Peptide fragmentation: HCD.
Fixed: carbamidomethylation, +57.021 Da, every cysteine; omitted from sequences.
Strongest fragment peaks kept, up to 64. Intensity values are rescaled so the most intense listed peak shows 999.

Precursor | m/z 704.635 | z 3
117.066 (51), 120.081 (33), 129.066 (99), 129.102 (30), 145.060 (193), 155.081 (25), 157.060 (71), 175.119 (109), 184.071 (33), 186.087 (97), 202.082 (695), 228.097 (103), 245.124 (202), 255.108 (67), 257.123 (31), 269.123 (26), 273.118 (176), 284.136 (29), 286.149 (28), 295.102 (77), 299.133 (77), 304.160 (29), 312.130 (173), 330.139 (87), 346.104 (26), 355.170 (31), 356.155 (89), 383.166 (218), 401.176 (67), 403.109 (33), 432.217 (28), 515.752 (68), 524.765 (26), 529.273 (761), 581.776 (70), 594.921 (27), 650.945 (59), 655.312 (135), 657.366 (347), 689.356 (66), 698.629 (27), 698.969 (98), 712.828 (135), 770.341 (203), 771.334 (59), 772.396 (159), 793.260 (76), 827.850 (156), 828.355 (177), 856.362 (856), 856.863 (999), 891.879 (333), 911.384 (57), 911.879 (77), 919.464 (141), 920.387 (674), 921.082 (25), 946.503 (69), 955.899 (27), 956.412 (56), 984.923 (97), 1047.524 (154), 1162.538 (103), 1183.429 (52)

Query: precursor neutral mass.
The expression (m/z − 1.00728) × 3 evaluates to 2110.883 Da.

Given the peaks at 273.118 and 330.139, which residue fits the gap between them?
The interval measures 57.021 and matches glycine (G), residue mass 57.021.

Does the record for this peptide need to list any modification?
No.

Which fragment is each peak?
m/z 175.119: y1
m/z 304.160: y2
m/z 432.217: y4
m/z 529.273: y5
m/z 657.366: y6
m/z 772.396: y7
m/z 919.464: y8
m/z 1047.524: y9
m/z 1162.538: y10
m/z 581.776: y10 2+
m/z 655.312: y11 2+
m/z 712.828: y12 2+
m/z 770.341: y13 2+
m/z 827.850: y14 2+
m/z 856.362: y15 2+
m/z 891.879: y16 2+
m/z 920.387: y17 2+
m/z 955.899: y18 2+
m/z 145.060: b2
m/z 202.082: b3
m/z 273.118: b4
m/z 330.139: b5
m/z 401.176: b6
m/z 286.149: y2-H2O
m/z 515.752: y9-NH3 2+
m/z 911.384: y17-H2O 2+
m/z 911.879: y17-NH3 2+
m/z 184.071: b3-H2O
m/z 255.108: b4-H2O
m/z 312.130: b5-H2O
m/z 383.166: b6-H2O
m/z 117.066: a2
m/z 245.124: a4
m/z 698.629: precursor-H2O 3+
m/z 698.969: precursor-NH3 3+
m/z 129.066: internal-GA
m/z 155.081: internal-PG
m/z 186.087: internal-GGA
m/z 257.123: internal-GAGA
m/z 403.109: internal-GDDD
m/z 120.081: Imm-F
m/z 828.355: y14 2+ iso1
m/z 856.863: y15 2+ iso1

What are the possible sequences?
SGGAGAGDDDFDQFDKPGAER
Confidence: 0.99
Other possibilities: none

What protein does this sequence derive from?
RNA-binding protein 33 (RBM33, Q96EV2), residues 8 to 28.

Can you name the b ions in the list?
b2, b3, b4, b5 and b6.

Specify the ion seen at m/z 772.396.
Peak m/z 772.396 -> y7: the last 7 residues (DKPGAER), charge 1+.

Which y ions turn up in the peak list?
y1, y2, y4, y5, y6, y7, y8, y9, y10, y11, y12, y13, y14, y15, y16, y17 and y18.